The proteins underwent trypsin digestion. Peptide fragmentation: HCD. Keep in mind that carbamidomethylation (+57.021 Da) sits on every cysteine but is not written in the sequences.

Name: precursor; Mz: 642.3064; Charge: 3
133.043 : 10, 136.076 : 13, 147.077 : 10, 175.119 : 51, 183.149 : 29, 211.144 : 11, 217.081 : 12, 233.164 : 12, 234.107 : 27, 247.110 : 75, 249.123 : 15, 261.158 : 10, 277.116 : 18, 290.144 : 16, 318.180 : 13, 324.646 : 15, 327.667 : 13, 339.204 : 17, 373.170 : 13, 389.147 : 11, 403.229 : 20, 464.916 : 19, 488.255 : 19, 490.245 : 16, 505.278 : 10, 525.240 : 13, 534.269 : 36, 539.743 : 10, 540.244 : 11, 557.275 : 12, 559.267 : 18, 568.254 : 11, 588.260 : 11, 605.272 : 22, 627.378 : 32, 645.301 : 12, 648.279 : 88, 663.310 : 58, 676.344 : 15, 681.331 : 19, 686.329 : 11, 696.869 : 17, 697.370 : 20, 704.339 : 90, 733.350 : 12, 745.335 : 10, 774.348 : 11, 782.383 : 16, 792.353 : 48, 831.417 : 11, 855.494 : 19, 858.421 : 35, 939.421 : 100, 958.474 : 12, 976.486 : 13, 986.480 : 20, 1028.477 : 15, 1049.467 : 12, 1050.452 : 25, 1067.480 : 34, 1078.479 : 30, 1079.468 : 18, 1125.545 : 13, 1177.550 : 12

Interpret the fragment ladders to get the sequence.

For precursor m/z 642.3064 and charge 3+: neutral mass 1923.897 Da.

Start at 19.018 (water plus a proton) and follow the y series from the C-terminus:
y1 175.119: +156.101 = R
y2 290.144: +115.025 = D
y3 403.229: +113.085 = L/I
y4 534.269: +131.040 = M
y5 663.310: +129.041 = E
y6 792.353: +129.043 = E
y7 939.421: +147.068 = F
y8 1067.480: +128.059 = Q
Subtract the last y ion from the whole peptide (MH+): 857.42 = residues left unassigned

Take a proton (1.007) as the start and read the b series from the N-terminus:
b ion 488.255: +487.248 = residues left unassigned
b ion 648.279: +160.024 = C(+57.02)
b ion 745.335: +97.056 = P
b ion 858.421: +113.086 = L/I
b ion 986.480: +128.059 = Q

So far the sequence reads [487.248 Da]CPLQFEEMLDR, with masses in place of the unread parts. Each L may be isoleucine.

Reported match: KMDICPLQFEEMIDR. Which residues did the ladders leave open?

487.248 = KMDI (calculated 487.246)
Calculated mass 1923.889 Da; observed 1923.897 Da.

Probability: 99%
Peak annotations:
Imm-C(cam) 133.043
y1+ 175.119
internal PL-CO 183.149
internal PL 211.144
internal FE-CO 249.123
internal FE 277.116
y2+ 290.144
b5++ 324.646
internal PLQ 339.204
b6++ 373.170
internal DIC 389.147
y3+ 403.229
b4+ 488.255
y8-H2O++ 525.240
y4+ 534.269
y5-H2O+ 645.301
b5+ 648.279
y5+ 663.310
b6+ 745.335
y6-H2O+ 774.348
y6+ 792.353
b7+ 858.421
y7+ 939.421
b8+ 986.480
y8-H2O+ 1049.467
y8-NH3+ 1050.452
y8+ 1067.480